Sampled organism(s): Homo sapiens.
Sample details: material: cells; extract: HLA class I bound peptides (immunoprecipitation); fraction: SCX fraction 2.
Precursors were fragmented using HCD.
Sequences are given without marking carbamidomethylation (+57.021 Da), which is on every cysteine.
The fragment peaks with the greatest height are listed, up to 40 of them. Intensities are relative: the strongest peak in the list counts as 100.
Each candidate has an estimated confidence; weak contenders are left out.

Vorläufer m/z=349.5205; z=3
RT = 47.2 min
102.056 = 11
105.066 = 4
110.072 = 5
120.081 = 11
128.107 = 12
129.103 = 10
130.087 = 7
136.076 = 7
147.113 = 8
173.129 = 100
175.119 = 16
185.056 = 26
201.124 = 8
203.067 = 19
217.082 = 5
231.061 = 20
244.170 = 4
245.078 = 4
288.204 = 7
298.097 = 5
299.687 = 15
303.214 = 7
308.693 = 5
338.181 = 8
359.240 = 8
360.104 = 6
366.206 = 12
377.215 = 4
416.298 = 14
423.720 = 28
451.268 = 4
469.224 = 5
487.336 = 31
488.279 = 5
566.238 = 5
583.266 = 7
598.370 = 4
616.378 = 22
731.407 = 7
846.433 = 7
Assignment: SIDDEALRK
Chance of being right: 99%
Modifications: none
Explained intensity: 72%
Bonds covered: 7 of 8
Protein: Myotubularin-related protein 9 (MTMR9, Q96QG7)
Measured neutral mass: 1045.540 Da
Stretches of unproven order: S1-I2
Peak labels: [(102.056, "immonium E"), (129.103, "y1-H2O"), (130.087, "y1-NH3"), (147.113, "y1"), (173.129, "a2"), (201.124, "b2"), (203.067, "internal DD-CO"), (217.082, "internal DE-CO"), (231.061, "internal DD"), (244.170, "y4^2"), (245.078, "internal DE"), (299.687, "y5-H2O^2"), (303.214, "y2"), (308.693, "y5^2"), (360.104, "internal DDE"), (366.206, "y6^2"), (416.298, "y3"), (423.720, "y7^2"), (487.336, "y4"), (598.370, "y5-H2O"), (616.378, "y5"), (731.407, "y6"), (846.433, "y7")]